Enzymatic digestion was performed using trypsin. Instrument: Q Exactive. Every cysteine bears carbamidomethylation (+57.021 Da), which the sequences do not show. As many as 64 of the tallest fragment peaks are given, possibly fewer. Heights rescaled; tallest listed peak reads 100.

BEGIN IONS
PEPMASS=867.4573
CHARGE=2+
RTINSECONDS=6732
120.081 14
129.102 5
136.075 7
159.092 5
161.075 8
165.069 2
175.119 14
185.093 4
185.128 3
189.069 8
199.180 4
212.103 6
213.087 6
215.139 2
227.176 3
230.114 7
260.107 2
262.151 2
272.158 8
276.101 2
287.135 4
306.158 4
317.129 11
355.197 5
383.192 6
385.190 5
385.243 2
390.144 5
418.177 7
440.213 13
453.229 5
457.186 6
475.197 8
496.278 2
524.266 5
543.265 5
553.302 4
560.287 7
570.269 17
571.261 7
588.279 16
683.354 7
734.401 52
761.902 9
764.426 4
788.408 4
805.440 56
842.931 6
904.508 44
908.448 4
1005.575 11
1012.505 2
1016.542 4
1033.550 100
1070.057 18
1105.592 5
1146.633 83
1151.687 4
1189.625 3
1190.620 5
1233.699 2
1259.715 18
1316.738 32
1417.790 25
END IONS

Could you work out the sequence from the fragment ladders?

The neutral mass is 1732.900 Da for the 2+ precursor at m/z 867.4573.

y series, C-terminal end first, starting from the mass of water plus a proton (19.018):
y1 175.119: +156.101 = R
y2 306.158: +131.039 = M
y3 453.229: +147.071 = F
y4 524.266: +71.037 = A
y6 734.401: +210.135 = a gap (could be L/I + P, in either order)
y7 805.440: +71.039 = A
y8 904.508: +99.068 = V
y9 1033.550: +129.042 = E
y10 1146.633: +113.083 = L/I
y11 1259.715: +113.082 = L/I
y12 1316.738: +57.023 = G
y13 1417.790: +101.052 = T
End of the y ladder to MH+: 316.12 = a gap (could be C(+57.02) + R, in either order)

b-ion ladder, read starting at the N-terminus, from a single proton (1.007):
b2 189.069: +188.062 = a gap (could be G + M, or S + T, in either order)
b3 317.129: +128.060 = Q
b4 418.177: +101.048 = T
b5 475.197: +57.020 = G
b6 588.279: +113.082 = L/I

From these steps alone: [188.062]QTGLLEVA[210.135]AFMR. Mass does not tell L from I, so L stands for either.

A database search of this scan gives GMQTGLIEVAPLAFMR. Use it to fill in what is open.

- GM: calculated 188.062, observed 188.062
- PL: calculated 210.137, observed 210.135
Its calculated mass is 1732.900 Da, and the precursor gives 1732.900.

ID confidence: confident
Marked peaks:
1033.550  y9
1146.633  y10
805.440  y7
734.401  y6
904.508  y8
1316.738  y12
1417.790  y13
1259.715  y11
570.269  b6-18
588.279  b6
175.119  y1
120.081  imm. F
317.129  b3
475.197  b5
161.075  a2
272.158  int TGL
189.069  b2
230.114  int QT
560.287  a6
418.177  b4
683.354  b7-18
212.103  int QT-18
457.186  b5-18
453.229  y3
524.266  y4
306.158  y2
764.426  y14-18(2+)
788.408  y7-17
287.135  int QTG
199.180  int LI-28
227.176  int LI
185.128  int LA
385.243  int TGLI
260.107  int MQ